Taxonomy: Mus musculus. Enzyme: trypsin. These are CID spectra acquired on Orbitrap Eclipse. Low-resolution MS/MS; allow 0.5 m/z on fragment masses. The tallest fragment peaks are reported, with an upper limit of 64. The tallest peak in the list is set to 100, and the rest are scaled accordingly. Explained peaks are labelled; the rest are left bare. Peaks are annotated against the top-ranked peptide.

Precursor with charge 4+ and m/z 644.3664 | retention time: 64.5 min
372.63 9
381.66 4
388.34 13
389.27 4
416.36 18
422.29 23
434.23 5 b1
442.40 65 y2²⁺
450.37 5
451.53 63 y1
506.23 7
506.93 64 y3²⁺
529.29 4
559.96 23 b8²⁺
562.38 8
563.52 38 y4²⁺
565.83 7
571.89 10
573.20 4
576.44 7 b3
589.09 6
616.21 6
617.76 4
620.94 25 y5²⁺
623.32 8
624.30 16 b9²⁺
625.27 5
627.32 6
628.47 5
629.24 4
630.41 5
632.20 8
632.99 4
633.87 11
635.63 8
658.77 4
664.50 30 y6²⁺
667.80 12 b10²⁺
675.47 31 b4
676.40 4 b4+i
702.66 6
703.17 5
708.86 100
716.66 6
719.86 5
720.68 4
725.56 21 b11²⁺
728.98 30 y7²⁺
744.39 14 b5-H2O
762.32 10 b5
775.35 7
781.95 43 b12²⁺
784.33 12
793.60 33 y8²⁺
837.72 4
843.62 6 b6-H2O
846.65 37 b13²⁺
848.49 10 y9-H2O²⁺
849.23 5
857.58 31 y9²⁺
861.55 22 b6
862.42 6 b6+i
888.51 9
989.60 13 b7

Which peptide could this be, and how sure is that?
- [TMTpro]-EAAVSVQEESDLEK[TMTpro]K[TMTpro]: almost certain